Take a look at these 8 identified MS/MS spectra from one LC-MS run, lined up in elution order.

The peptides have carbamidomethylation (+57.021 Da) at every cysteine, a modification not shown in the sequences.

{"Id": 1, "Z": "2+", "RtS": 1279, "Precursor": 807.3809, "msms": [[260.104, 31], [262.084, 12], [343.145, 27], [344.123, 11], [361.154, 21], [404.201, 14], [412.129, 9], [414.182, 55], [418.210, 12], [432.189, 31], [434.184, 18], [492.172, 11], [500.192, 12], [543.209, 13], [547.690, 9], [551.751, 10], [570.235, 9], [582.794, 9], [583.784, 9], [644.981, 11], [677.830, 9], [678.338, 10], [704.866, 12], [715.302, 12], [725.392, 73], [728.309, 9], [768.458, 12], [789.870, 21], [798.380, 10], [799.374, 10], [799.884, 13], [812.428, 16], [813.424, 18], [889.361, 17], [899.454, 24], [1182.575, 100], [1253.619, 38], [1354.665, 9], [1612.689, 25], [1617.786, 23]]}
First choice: MQTAPDASSPPIENR - high, 99%
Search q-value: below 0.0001
Fragment assignments: b2 260.104 | b3-H2O 343.145 | b3-NH3 344.123 | b3 361.154 | b4-H2O 414.182 | y3 418.210 | b4 432.189 | y11-H2O²⁺ 582.794 | y13²⁺ 677.830 | y13²⁺ isotope 678.338 | b7 715.302 | y6 725.392 | precursor-H2O²⁺ 798.380 | y7 812.428 | b9 889.361 | y8 899.454 | y11 1182.575 | y12 1253.619 | y13 1354.665

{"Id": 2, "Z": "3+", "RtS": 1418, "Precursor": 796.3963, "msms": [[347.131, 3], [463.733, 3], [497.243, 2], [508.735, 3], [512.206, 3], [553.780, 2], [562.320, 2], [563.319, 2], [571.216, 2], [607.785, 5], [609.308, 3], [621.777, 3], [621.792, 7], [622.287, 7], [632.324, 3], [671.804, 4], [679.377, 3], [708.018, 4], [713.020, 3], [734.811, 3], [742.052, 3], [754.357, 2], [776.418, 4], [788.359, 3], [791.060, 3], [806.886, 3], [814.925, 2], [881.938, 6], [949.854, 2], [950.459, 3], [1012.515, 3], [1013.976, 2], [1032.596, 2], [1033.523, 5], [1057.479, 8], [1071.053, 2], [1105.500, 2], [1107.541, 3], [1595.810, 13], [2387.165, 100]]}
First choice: YSNFLHGQSAHIAQGVDATDKK - fairly high, 90%
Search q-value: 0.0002
Fragment assignments: b3-H2O 347.131 | b9-H2O²⁺ 508.735 | b4 512.206 | y5 562.320 | b11²⁺ 621.792 | y7 776.418 | y17²⁺ 881.938 | b10 1105.500 | precursor 2387.165

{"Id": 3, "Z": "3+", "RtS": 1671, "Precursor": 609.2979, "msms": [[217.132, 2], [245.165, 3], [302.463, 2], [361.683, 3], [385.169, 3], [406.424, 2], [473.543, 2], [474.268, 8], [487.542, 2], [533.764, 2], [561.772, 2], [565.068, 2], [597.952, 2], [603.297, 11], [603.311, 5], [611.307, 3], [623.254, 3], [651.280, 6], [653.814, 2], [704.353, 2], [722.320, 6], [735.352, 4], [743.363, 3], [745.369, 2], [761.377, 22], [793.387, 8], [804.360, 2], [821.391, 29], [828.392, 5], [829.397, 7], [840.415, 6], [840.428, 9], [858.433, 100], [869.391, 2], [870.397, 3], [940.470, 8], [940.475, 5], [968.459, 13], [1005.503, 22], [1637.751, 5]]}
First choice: AVANDHGGVFPGTEEGLR - fairly high, 90%
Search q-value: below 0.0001
Fragment assignments: y4 474.268 | b12²⁺ 561.772 | precursor-H2O³⁺ 603.297 | y5 603.311 | y6 704.353 | b8 722.320 | y7-H2O 743.363 | y7 761.377 | b9-NH3 804.360 | b9 821.391 | y16²⁺ 828.392 | y8-H2O 840.415 | y8 858.433 | a10 940.470 | b10 968.459 | y9 1005.503

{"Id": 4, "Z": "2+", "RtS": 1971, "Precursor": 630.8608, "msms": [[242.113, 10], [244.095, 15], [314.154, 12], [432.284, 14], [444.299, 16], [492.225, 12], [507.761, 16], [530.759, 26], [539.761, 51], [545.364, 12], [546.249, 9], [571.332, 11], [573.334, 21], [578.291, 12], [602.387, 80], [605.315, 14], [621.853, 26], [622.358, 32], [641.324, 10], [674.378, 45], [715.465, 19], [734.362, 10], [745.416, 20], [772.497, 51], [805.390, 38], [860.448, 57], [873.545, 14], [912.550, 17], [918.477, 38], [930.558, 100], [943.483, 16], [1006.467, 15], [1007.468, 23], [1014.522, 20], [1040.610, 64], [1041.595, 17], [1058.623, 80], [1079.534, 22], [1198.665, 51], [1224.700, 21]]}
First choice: TTQGTGLGLALTK - high, 99%
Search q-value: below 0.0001
Fragment assignments: y4 432.284 | y5 545.364 | b6 546.249 | y12-H2O²⁺ 571.332 | y6 602.387 | precursor-H2O²⁺ 621.853 | precursor-NH3²⁺ 622.358 | b7-H2O 641.324 | y7 715.465 | y8 772.497 | y9 873.545 | y10-H2O 912.550 | y10 930.558 | y11-H2O 1040.610 | y11-NH3 1041.595 | y11 1058.623

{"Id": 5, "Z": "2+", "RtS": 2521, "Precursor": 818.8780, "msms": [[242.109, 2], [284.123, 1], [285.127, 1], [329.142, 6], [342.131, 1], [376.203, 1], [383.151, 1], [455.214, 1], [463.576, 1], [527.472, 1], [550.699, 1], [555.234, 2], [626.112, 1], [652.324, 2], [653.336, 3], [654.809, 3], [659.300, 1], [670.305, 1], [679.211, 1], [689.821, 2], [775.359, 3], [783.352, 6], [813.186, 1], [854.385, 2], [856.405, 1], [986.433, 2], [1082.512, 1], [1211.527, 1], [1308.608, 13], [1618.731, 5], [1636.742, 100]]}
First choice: SPGSPEDLAMMQFAR - high, 99%
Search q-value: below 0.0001
Fragment assignments: b3 242.109 | b4 329.142 | int PED 342.131 | y3-NH3 376.203 | int PEDL 455.214 | b6 555.234 | y5 652.324 | y11²⁺ 654.809 | y14²⁺ 775.359 | b8 783.352 | b9 854.385 | y9 1082.512 | y11 1308.608 | precursor 1636.742

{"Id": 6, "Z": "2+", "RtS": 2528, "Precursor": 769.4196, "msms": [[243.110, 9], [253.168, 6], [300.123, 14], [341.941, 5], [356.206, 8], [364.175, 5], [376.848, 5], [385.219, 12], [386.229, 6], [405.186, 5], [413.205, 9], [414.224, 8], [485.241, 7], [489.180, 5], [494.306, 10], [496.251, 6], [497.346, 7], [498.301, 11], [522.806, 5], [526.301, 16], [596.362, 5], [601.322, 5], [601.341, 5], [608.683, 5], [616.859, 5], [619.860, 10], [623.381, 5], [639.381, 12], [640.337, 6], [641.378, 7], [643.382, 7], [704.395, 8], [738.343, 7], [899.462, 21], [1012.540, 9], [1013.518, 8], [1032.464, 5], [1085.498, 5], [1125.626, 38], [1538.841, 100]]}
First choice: NQGIILEEFPHLK - high, 99%
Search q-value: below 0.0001
Fragment assignments: b2 243.110 | y4 494.306 | a5 498.301 | b5 526.301 | y10²⁺ 619.860 | b6 639.381 | y5 641.378 | y7 899.462 | y8 1012.540 | y9 1125.626

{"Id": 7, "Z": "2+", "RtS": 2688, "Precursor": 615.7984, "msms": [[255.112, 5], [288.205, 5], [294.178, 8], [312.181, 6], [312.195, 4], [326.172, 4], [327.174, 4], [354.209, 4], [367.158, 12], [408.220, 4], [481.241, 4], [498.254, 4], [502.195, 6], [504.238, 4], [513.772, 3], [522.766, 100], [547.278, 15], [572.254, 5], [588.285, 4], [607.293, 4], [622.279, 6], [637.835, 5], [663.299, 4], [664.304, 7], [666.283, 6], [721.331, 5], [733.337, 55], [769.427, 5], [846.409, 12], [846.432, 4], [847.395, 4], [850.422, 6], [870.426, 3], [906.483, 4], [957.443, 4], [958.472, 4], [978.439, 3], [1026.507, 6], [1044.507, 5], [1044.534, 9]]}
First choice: ADPTLADWWR - fairly high, 90%
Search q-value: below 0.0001
Fragment assignments: b4-H2O 367.158 | b5 498.254 | y8²⁺ 522.766 | y3 547.278 | precursor-NH3²⁺ 607.293 | y5 733.337 | y6 846.432 | y8-H2O 1026.507 | y8 1044.534

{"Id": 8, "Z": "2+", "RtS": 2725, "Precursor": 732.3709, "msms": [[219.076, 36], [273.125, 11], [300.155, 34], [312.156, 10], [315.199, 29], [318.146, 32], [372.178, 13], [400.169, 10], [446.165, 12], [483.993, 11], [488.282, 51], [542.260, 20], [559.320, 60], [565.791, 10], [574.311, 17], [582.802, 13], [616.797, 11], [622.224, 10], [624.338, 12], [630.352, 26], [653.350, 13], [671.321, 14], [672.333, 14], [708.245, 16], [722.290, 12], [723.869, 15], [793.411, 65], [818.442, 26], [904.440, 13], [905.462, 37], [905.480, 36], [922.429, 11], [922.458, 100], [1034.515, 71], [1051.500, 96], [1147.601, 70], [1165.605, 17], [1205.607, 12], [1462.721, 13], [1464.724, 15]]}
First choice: GIEIEEYAAELAR - high, 99%
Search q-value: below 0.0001
Fragment assignments: b3 300.155 | int EIE 372.178 | y4 488.282 | y5 559.320 | y10²⁺ 582.802 | y6 630.352 | b6 671.321 | y7 793.411 | y8-H2O 904.440 | y8 922.458 | y9 1051.500
Further peaks fit a co-eluting peptide: SMVLESFQDLAPK [z=2] - b2 219.076 | y3 315.199 | b3 318.146 | y7 818.442 | b8 922.429 | y9 1034.515 | y10 1147.601

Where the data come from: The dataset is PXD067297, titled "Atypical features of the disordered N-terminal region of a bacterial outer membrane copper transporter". The biological material was derived from Caulobacter vibrioides NA1000. Sample details: strain: NA1000; medium: PYE. The peptides come from proteins digested with trypsin. Acquired on timsTOF Pro.